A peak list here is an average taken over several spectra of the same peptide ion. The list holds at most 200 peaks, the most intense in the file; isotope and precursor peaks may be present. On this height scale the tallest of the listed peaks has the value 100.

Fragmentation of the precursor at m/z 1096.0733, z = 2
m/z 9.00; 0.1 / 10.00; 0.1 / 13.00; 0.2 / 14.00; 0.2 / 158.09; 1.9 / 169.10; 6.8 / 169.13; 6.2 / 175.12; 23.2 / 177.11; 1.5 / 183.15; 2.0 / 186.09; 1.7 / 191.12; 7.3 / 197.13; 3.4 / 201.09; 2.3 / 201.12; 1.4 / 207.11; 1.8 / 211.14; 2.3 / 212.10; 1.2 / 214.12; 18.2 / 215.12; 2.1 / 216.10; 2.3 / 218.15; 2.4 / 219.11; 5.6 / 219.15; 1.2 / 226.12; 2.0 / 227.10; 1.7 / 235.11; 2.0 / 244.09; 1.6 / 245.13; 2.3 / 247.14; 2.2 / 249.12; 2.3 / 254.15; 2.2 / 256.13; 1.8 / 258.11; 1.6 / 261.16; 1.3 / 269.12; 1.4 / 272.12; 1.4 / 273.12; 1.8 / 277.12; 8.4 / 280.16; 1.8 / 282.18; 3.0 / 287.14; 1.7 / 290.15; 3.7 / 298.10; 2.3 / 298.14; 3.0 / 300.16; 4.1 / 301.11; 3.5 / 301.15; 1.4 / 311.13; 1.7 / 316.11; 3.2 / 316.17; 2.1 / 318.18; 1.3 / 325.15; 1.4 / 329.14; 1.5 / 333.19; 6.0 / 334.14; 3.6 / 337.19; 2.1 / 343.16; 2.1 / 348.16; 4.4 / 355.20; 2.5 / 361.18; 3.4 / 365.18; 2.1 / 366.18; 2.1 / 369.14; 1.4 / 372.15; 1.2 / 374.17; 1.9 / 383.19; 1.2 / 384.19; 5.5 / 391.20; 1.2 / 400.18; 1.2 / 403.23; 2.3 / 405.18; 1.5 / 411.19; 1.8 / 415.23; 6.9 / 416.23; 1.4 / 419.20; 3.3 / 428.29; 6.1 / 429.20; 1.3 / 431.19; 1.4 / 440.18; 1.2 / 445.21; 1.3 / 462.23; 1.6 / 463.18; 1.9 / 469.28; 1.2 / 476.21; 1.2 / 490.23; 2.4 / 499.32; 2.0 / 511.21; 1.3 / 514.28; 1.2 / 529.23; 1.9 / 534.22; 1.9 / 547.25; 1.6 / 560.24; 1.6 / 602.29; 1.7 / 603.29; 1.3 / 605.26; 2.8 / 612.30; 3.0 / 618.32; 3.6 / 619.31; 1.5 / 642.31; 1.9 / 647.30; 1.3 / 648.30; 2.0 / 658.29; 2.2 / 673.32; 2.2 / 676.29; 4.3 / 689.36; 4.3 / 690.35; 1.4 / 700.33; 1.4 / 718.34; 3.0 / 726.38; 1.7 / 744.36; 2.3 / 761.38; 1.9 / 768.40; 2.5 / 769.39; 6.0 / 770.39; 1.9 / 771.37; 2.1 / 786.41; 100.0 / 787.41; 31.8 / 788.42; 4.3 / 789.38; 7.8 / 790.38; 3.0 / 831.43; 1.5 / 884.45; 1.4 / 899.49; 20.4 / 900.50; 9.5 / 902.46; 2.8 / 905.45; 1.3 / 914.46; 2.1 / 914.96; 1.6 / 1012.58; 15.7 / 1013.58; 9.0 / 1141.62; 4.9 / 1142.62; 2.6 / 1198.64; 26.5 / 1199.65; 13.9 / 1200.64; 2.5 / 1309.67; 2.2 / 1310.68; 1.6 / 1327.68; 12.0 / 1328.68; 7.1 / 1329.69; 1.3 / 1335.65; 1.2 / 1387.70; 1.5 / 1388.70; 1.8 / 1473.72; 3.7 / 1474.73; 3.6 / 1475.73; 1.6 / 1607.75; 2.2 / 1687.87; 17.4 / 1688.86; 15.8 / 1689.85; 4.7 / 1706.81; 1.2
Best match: FEVKAAAFEGELIPASQIDR 99%
Chemical formula: C99H155N25O31; Monoisotopic mass: 2190.1321 Da; Intensity explained: 70%; Bond coverage: 13 of 19; Order not shown by the fragments: F1-E2, V3-K4, A5-F8, S16-Q17
Peak labels: 175.12 y(1); 290.15 y(2); 403.23 y(3); 618.32 y(5); 689.36 y(6); 786.41 y(7); 899.49 y(8); 1012.58 y(9); 1141.62 y(10); 1198.64 y(11); 1327.68 y(12); 1687.87 y(16); 277.12 b(2); 158.09 y(1)-NH3; 273.12 y(2)-NH3; 768.40 y(7)-H2O; 769.39 y(7)-NH3; 1309.67 y(12)-H2O; 1388.70 b(13)-NH3; 249.12 a(2); 169.10 internal-PA; 183.15 internal-IP-CO; 191.12 internal-AF-CO; 211.14 internal-IP; 214.12 internal-AAA; 216.10 internal-SQ; 219.11 internal-AF; 256.13 internal-PAS; 269.12 internal-ASQ-H2O; 282.18 internal-IPA; 287.14 internal-ASQ; 298.10 internal-EGE-H2O; 300.16 internal-GEL; 316.11 internal-EGE; 334.14 internal-FEG; 348.16 internal-AFE; 361.18 internal-AAAF; 384.19 internal-PASQ; 405.18 internal-AFEG; 419.20 internal-AAFE; 429.20 internal-EGEL; 463.18 internal-FEGE; 612.30 internal-PASQID; 215.12 internal-AAA+i; 690.35 y(6)+i; 770.39 y(7)-NH3+i; 787.41 y(7)+i; 788.42 y(7)+2i; 900.50 y(8)+i; 1013.58 y(9)+i; 1142.62 y(10)+i; 1199.65 y(11)+i; 1200.64 y(11)+2i; 1310.68 y(12)-H2O+i; 1328.68 y(12)+i; 1329.69 y(12)+2i; 1688.86 y(16)+i; 1689.85 y(16)+2i

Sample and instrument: The sample material stems from Escherichia coli. The peptide ions were fragmented by HCD.